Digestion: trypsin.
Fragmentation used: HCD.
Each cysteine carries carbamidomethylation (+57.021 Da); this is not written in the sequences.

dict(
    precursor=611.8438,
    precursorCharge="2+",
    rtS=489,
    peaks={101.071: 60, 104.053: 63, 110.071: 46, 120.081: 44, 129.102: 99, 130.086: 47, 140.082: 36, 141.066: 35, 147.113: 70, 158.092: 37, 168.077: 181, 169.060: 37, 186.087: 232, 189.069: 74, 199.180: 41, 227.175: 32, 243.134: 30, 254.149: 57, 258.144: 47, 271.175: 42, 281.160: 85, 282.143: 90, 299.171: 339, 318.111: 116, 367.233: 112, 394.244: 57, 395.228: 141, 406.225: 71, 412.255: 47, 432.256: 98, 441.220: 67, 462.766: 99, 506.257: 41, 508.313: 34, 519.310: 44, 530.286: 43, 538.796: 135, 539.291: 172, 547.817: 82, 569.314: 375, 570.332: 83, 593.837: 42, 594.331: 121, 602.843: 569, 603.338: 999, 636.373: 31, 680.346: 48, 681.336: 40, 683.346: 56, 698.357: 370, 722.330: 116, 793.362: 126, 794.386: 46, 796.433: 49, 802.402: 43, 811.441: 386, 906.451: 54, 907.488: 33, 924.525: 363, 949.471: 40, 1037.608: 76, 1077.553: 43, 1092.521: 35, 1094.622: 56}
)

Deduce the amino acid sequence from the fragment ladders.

A neutral mass of 1221.673 Da follows from the precursor at m/z 611.8438 with charge 2+.

y series from the C-terminal end, starting value H2O + H+ (19.018):
y1 147.113: +128.095 = K
y3 432.256: +285.143 = perhaps E + R, or V + W (order unknown)
y4 569.314: +137.058 = H
y5 698.357: +129.043 = E
y6 811.441: +113.084 = L/I
y7 924.525: +113.084 = L/I
y8 1037.608: +113.083 = L/I
y9 1094.622: +57.014 = G
Subtracting the last y ion from MH+: 128.06 = Q

b series, N-terminal end first, starting from the mass of a proton (1.007):
b2 186.087: +185.080 = perhaps A + N, or G + Q (order unknown)
b3 299.171: +113.084 = L/I
b4 412.255: +113.084 = L/I

Together the steps give QGLLLEH[285.143]K, with each open stretch written as its mass. L stands for leucine or isoleucine, which have the same mass.

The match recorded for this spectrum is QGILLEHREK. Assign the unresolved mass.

285.143 = RE (calculated 285.144)
Calculated mass 1221.683 Da; observed 1221.673 Da.

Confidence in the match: high
Annotation:
mz,ion
147.113,y1
432.256,y3
569.314,y4
698.357,y5
811.441,y6
406.225,y6²⁺
924.525,y7
462.766,y7²⁺
1037.608,y8
519.310,y8²⁺
1094.622,y9
547.817,y9²⁺
186.087,b2
299.171,b3
412.255,b4
538.796,b9²⁺
129.102,y1-H2O
130.086,y1-NH3
258.144,y2-H2O
680.346,y5-H2O
681.336,y5-NH3
168.077,b2-H2O
169.060,b2-NH3
281.160,b3-H2O
282.143,b3-NH3
394.244,b4-H2O
395.228,b4-NH3
508.313,b5-NH3
636.373,b6-H2O
530.286,b9-NH3²⁺
101.071,a1
158.092,a2
271.175,a3
602.843,precursor-H2O²⁺
603.338,precursor-NH3²⁺
199.180,IL-CO internal
227.175,IL internal
243.134,LE internal
110.071,immonium H